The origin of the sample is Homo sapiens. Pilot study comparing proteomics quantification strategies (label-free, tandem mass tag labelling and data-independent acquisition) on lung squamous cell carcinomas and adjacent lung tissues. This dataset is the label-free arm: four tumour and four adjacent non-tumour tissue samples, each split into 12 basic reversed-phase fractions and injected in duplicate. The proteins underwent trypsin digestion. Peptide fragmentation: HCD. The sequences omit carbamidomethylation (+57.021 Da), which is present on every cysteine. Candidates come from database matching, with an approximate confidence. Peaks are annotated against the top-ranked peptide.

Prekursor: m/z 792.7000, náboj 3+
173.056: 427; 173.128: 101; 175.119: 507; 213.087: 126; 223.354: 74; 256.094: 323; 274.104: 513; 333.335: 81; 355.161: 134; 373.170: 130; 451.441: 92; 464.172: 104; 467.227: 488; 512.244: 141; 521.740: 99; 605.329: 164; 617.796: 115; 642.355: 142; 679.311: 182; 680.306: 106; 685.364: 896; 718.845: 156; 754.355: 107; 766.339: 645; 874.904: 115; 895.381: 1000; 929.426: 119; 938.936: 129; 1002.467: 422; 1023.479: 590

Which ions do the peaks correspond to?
[(175.119, "y1+"), (467.227, "y3+"), (679.311, "y5+"), (766.339, "y6+"), (895.381, "y7+"), (1023.479, "y8+"), (512.244, "y8++"), (718.845, "y12++"), (1002.467, "y16++"), (173.056, "b1+"), (274.104, "b2+"), (373.170, "b3+"), (929.426, "y15-H2O++"), (256.094, "b2-H2O+"), (355.161, "b3-H2O+"), (213.087, "internal PD")]

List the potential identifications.
(carb)-ETVKEFYGENIKESPDYER
P(correct): 90%

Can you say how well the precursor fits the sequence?
Against the calculated m/z of 792.7045, the error is -5.7 ppm.

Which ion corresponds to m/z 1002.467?
The ion y16++ gives the peak at m/z 1002.467; it corresponds to the last 16 residues (KEFYGENIKESPDYER), charge 2+.

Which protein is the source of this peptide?
Aldehyde dehydrogenase family 3 member A2 (ALDH3A2, P51648), residues 263 to 281.